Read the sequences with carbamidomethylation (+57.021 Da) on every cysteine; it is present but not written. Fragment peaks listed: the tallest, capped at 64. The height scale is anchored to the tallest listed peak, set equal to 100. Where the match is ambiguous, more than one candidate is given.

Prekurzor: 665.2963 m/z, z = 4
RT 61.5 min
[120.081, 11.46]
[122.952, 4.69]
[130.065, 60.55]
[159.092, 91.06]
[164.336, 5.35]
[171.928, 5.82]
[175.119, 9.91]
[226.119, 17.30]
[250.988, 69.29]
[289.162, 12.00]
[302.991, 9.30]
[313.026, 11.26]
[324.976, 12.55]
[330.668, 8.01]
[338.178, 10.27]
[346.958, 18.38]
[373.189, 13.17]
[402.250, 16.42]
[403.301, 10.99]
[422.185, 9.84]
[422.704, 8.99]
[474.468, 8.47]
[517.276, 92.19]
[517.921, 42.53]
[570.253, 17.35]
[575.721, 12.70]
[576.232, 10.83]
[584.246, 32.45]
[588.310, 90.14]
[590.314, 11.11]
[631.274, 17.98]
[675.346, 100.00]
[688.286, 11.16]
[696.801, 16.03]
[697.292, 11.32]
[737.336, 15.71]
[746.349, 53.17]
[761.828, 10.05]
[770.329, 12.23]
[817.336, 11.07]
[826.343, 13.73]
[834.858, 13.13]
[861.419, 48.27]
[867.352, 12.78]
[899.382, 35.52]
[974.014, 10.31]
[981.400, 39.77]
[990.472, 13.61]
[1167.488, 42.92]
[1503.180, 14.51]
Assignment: ANHGPGMAMNWPQFEEWSADLNR
Conf.: 99%
PTMs: none
Calculated mass: 2657.1540 Da
Precursor error: +0.8 ppm
Cleavages seen: 13 of 22
Protein: Protein kinase C and casein kinase substrate in neurons protein 2 (PACSIN2, Q9UNF0)
Neutral mass: 2657.156 Da
Residues whose order the peaks leave open: A1-M9, P12-Q13
Ion assignments:
175.119: y1+
289.162: y2+
402.250: y3+
517.276: y4+
588.310: y5+
675.346: y6+
338.178: y6++
861.419: y7+
990.472: y8+
746.349: y12++
867.352: b9+
981.400: b10+
1167.488: b11+
584.246: b11++
696.801: b13++
770.329: b14++
834.858: b15++
899.382: b16++
422.704: y7-NH3++
737.336: y12-H2O++
575.721: b11-NH3++
688.286: b13-NH3++
761.828: b14-NH3++
826.343: b15-NH3++
226.119: internal PQ
373.189: internal PQF
631.274: internal PQFEE
120.081: imm(F)
159.092: imm(W)

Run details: This one is from Homo sapiens. Protease used: trypsin. Precursor fragmentation: HCD.